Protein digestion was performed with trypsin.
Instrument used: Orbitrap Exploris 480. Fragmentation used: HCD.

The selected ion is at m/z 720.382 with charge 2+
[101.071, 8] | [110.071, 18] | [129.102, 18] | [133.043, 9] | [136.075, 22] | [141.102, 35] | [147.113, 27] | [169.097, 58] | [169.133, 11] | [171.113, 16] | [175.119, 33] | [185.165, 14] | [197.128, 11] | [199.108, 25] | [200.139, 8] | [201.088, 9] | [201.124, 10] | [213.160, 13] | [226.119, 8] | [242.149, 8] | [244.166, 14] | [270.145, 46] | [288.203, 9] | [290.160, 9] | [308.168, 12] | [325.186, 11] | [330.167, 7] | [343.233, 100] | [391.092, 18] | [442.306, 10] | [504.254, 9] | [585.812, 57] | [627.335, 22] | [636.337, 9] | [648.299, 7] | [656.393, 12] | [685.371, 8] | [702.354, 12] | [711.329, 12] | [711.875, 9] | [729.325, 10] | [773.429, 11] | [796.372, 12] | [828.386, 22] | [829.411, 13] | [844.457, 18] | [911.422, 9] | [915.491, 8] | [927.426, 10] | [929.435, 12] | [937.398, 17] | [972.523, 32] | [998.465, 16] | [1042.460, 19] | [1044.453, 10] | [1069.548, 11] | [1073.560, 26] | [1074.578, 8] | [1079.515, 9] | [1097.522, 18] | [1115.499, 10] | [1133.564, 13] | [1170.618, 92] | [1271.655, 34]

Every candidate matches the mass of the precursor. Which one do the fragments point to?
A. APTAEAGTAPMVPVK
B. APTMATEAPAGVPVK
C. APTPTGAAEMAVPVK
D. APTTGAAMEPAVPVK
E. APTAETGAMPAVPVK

APTPTGAAEMAVPVK, option C. b and y ions matched in the spectrum: 11 for A, 11 for B, 18 for C, 12 for D and 12 for E.

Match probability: 99%
What each peak is:
m/z 129.102: y_1-H2O
m/z 141.102: a_2
m/z 147.113: y_1
m/z 169.097: b_2
m/z 169.133: internal-VP-CO
m/z 171.113: internal-AV
m/z 197.128: internal-VP
m/z 199.108: internal-PT
m/z 201.088: internal-AE
m/z 242.149: a_3
m/z 270.145: b_3
m/z 343.233: y_3
m/z 442.306: y_4
m/z 585.812: y_12++
m/z 627.335: y_13-H2O++
m/z 636.337: y_13++
m/z 711.875: parent-NH3++
m/z 773.429: y_7
m/z 796.372: b_9
m/z 844.457: y_8
m/z 915.491: y_9
m/z 927.426: b_10
m/z 972.523: y_10
m/z 998.465: b_11
m/z 1073.560: y_11
m/z 1079.515: b_12-H2O
m/z 1097.522: b_12
m/z 1170.618: y_12
m/z 1271.655: y_13